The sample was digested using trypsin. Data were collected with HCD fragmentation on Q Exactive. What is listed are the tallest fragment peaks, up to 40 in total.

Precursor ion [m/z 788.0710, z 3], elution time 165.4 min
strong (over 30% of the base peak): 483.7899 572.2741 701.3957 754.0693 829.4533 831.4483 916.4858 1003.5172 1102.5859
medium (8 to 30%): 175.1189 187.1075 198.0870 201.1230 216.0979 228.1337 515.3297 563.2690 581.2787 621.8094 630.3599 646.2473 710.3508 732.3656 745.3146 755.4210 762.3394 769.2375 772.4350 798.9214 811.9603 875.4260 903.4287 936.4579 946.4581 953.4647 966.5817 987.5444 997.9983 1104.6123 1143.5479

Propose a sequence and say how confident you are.
1. QYDQQVLANTVVSSGAADAAVVR, 99%

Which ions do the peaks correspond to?
- y1, 175.1189
- internal VS, 187.1075
- internal NT-H2O, 198.0870
- internal TV, 201.1230
- internal NT, 216.0979
- internal QV, 228.1337
- y5, 515.3297
- y6, 630.3599
- b5-NH3, 646.2473
- y7, 701.3957
- b6-NH3, 745.3146
- b6, 762.3394
- y8, 772.4350
- y9, 829.4533
- b7, 875.4260
- y10, 916.4858
- b8, 946.4581
- y11, 1003.5172
- y12, 1102.5859
- b10-H2O, 1143.5479

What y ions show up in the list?
y1, y5, y6, y7, y8, y9, y10, y11 and y12.

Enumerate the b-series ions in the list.
b6, b7 and b8.

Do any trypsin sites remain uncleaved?
The peptide contains none.

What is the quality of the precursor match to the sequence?
The calculated m/z comes out at 788.0714, for an error of -0.5 ppm.